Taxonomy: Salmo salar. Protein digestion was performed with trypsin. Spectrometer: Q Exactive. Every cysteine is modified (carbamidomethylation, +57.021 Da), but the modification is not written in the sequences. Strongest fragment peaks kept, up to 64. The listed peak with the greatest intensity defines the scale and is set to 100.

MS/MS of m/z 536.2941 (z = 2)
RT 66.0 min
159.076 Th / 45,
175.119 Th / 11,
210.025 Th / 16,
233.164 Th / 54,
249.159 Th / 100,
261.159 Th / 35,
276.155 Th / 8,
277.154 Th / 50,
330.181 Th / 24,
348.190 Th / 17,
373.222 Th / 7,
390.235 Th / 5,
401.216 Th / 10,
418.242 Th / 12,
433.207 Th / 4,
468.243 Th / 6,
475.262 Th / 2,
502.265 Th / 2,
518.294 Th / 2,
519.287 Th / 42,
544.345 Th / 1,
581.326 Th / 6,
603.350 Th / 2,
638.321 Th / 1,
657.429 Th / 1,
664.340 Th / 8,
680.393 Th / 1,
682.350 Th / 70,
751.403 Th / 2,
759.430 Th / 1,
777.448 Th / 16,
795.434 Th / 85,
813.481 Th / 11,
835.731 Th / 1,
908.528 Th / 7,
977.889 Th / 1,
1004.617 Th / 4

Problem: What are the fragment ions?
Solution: 175.119 is y1 +R, 418.242 is y4 +SVG, 519.287 is y5 +T, 682.350 is y6 +Y, 795.434 is y7 +L, 277.154 is b2 +YL, 390.235 is b3 +L, 401.216 is y4-NH3, 502.265 is y5-NH3, 664.340 is y6-H2O, 249.159 is a2

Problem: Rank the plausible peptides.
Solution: YLLYTSVGR (confidence 99%)
Probable co-eluting peptide: LNGDTVKVPVLYSAK, charge 3, m/z 535.31; its peaks: 468.243 is y4, 581.326 is y5, 680.393 is y6, 777.448 is y7, 1004.617 is y9